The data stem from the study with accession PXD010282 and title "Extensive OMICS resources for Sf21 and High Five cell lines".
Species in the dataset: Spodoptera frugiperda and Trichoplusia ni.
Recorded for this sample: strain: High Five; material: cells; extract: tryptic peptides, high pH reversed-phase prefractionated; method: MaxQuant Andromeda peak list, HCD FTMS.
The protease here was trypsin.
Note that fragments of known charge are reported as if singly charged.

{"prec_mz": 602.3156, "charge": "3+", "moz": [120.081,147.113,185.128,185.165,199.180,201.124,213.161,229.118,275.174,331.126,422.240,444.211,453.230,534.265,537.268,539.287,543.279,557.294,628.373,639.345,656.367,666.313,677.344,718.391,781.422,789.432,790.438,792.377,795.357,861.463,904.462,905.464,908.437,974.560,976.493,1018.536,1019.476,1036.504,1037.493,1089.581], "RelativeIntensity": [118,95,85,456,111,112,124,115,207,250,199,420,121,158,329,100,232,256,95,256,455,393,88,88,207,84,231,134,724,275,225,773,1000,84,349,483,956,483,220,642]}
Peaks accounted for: 147.11 y1+, 275.17 y2+, 422.24 y3+, 537.27 y4+, 666.31 y5+, 795.36 y6+, 908.44 y7+, 1036.50 y8+, 213.16 b2+, 543.28 b5+, 656.37 b6+, 1019.48 y8-NH3+, 639.35 b6-NH3+, 185.17 a2+, 628.37 a6+, 331.13 int. SEN, 444.21 int. SENL, 120.08 imm F
Best candidate: LVSENLIQLEEDFQK (99%)
Formula: C80H129N19O28
Calculated mass: 1803.9254 Da
Share of listed intensity explained: 58%
Cleavages seen: 11 of 14
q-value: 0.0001
Measured neutral mass: 1803.925 Da